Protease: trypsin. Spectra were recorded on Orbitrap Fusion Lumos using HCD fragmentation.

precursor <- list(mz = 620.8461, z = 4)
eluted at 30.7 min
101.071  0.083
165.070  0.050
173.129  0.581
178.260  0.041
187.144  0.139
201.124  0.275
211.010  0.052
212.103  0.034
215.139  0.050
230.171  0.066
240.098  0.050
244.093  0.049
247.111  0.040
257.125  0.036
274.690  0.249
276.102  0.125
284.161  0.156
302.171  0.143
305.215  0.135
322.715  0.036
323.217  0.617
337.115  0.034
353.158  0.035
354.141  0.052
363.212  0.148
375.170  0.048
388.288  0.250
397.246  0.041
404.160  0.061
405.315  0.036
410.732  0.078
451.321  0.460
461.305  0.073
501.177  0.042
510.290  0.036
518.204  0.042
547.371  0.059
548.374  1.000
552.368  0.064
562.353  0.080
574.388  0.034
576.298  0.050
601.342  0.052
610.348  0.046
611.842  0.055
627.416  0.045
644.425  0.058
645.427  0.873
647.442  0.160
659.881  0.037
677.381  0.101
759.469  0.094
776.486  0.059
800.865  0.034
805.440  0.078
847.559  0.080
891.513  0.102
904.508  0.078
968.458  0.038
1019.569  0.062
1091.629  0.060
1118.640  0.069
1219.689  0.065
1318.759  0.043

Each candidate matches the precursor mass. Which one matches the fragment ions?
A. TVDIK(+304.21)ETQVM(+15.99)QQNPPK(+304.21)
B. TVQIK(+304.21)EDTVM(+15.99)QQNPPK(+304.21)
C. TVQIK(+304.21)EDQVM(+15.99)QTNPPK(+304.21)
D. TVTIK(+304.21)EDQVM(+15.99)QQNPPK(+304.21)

Answer: D (TVTIK(+304.21)EDQVM(+15.99)QQNPPK(+304.21)).

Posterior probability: 0.99
Assigned peaks:
imm. Q: 101.07
a(2): 173.13
TI-CO internal: 187.14
b(2): 201.12
NP internal: 212.10
TI internal: 215.14
DQ internal: 244.09
VM(+15.99) internal: 247.11
QQ internal: 257.13
y(2)(2+): 274.69
M(+15.99)Q internal: 276.10
b(3)-H2O: 284.16
b(3): 302.17
whole tag: 305.22
y(3)(2+): 323.22
QVM(+15.99) internal: 375.17
b(4)-H2O: 397.25
M(+15.99)QQ internal: 404.16
y(1): 451.32
M(+15.99)QQN internal: 518.20
y(2): 548.37
K(+304.21)E internal: 562.35
b(8)-H2O(2+): 601.34
b(8)(2+): 610.35
y(3)-H2O: 627.42
y(3): 645.43
TIK(+304.21) internal: 647.44
b(9)(2+): 659.88
K(+304.21)ED internal: 677.38
y(4): 759.47
TIK(+304.21)E internal: 776.49
K(+304.21)EDQ internal: 805.44
b(5): 847.56
b(7): 1091.63
b(8): 1219.69
b(9): 1318.76